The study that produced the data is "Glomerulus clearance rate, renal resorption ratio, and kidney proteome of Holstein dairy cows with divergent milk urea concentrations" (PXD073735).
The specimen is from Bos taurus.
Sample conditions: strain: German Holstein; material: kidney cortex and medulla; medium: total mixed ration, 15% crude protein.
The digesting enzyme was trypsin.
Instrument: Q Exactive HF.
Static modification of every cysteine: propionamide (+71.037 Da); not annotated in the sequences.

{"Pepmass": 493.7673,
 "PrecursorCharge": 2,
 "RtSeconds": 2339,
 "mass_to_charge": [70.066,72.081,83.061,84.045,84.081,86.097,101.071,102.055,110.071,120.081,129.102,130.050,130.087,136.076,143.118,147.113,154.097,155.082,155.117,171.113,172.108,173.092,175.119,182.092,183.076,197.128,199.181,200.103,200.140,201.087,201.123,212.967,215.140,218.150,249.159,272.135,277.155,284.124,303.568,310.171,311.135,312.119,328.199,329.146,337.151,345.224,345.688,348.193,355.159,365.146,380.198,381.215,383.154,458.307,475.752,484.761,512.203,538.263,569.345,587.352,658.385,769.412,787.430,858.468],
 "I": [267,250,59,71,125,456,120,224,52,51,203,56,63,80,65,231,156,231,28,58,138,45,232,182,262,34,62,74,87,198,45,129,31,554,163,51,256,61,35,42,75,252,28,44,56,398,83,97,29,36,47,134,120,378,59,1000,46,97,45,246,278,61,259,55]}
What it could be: {"QAEAELGLR": 0.99}
Modifications: none | Share of listed intensity explained: 57% | Bonds covered: 7 of 8 | Taxon: Bos taurus | Neutral mass: 985.520 Da | Order not shown by the fragments: G7-L8
Peak labels:
84.045,imm E-H2O
86.097,imm L/I
101.071,a1
102.055,imm E
143.118,int(LG-CO)
171.113,int(LG)
172.108,a2
173.092,int(AE-CO)
175.119,y1
182.092,b2-H2O
183.076,b2-NH3
200.103,b2
201.087,int(AE)
311.135,b3-H2O
312.119,b3-NH3
328.199,y3-NH3
329.146,b3
345.224,y3
383.154,b4-NH3
458.307,y4
484.761,p-H2O^2
512.203,b5-NH3
569.345,y5-H2O
587.352,y5
658.385,y6
787.430,y7
858.468,y8